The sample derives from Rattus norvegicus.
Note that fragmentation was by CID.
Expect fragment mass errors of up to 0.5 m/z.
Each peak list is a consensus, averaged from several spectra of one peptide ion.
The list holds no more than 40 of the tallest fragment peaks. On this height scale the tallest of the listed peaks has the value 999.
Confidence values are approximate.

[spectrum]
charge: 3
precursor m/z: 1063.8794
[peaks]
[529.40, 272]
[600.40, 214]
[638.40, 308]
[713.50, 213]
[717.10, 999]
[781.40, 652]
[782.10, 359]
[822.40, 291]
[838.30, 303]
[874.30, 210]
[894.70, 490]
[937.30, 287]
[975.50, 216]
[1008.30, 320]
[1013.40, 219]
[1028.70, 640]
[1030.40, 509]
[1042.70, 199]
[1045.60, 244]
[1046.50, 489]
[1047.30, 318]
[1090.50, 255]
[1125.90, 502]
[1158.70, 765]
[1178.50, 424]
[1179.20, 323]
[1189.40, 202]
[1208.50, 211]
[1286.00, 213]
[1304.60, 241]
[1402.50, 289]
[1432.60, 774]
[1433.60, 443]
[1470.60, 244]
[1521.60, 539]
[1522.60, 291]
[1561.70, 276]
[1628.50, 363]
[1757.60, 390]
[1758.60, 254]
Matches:
1. SSLLDNMIGVGDTVLLEPLNEETFIDNLK | 0.60
2. none of these | 0.40
Fragment ions:
| m/z | ion |
|---|---|
| 781.40 | y13++ |
| 838.30 | y14++ |
| 874.30 | b8 |
| 894.70 | y15++ |
| 975.50 | b19-H2O++ |
| 1013.40 | b10-NH3 |
| 1030.40 | b10 |
| 1090.50 | y9-H2O |
| 1158.70 | y21++ |
| 1286.00 | b24-H2O++ or b24-NH3++ |
| 1402.50 | b14 |
| 1432.60 | y12 |
| 1433.60 | y12 iso1 |
| 1561.70 | y13 |
| 1628.50 | b16 |
| 1757.60 | b17 |
| 1758.60 | b17 iso1 |